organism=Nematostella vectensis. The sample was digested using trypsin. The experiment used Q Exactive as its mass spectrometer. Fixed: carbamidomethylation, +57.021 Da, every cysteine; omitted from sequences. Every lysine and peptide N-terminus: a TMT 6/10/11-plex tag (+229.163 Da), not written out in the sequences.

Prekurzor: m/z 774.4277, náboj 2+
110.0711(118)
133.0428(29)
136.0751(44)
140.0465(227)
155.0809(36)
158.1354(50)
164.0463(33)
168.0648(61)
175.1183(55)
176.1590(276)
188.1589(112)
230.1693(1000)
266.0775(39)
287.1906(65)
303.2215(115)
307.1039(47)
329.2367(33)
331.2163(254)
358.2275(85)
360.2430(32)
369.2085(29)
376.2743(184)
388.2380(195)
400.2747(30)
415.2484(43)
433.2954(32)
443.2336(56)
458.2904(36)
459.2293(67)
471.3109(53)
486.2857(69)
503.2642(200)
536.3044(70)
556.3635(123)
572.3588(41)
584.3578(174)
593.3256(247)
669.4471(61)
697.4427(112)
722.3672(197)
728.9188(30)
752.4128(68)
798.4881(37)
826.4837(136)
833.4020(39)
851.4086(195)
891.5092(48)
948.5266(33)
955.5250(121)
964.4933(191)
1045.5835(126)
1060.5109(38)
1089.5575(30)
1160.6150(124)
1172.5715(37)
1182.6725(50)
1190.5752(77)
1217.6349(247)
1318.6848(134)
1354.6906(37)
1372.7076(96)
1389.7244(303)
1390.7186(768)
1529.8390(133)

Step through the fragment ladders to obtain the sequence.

The neutral mass is 1546.841 Da for the 2+ precursor at m/z 774.4277.

y ladder (C-terminus first), start = water + proton (19.018):
y1 376.2743: +357.2565 = K(+229.16)
y2 536.3044: +160.0301 = C(+57.02)
y3 593.3256: +57.0212 = G
y4 722.3672: +129.0416 = E
y5 851.4086: +129.0414 = E
y6 964.4933: +113.0847 = L/I
y8 1160.6150: +196.1217 = a gap that fits P + V (order open)
y9 1217.6349: +57.0199 = G
From the final y ion to the whole peptide (MH+): 330.21 = T with the terminal +229.16

In the b series, reading runs from the N-terminus and begins at a proton (1.007):
b1 331.2163: +330.2090 = T with the terminal +229.16
b2 388.2380: +57.0217 = G
b4 584.3578: +196.1198 = a gap that fits P + V (order open)
b5 697.4427: +113.0849 = L/I
b6 826.4837: +129.0410 = E
b7 955.5250: +129.0413 = E
b9 1172.5715: +217.0465 = a gap that fits C(+57.02) + G (order open)
From the final b ion to the whole peptide (MH+ minus water): 357.27 = K(+229.16)

These singly charged ions give only part of the sequence: TG(196.1198 Da)LEEGCK. Mass does not tell L from I, so L stands for either.

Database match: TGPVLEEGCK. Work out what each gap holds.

- PV: calculated 196.121, observed 196.1198
Peptide mass: 1546.843 Da (calculated).

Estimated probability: 99%
Peak assignments: imm. C(cam) = 133.0428; whole tag = 230.1693; a1+ = 303.2215; b1+ = 331.2163; a2+ = 360.2430; y1+ = 376.2743; b2+ = 388.2380; y2+ = 536.3044; a4+ = 556.3635; b4+ = 584.3578; y3+ = 593.3256; a5+ = 669.4471; b5+ = 697.4427; y4+ = 722.3672; a6+ = 798.4881; b6+ = 826.4837; y5-H2O+ = 833.4020; y5+ = 851.4086; b7+ = 955.5250; y6+ = 964.4933; y8+ = 1160.6150; b9+ = 1172.5715; y9+ = 1217.6349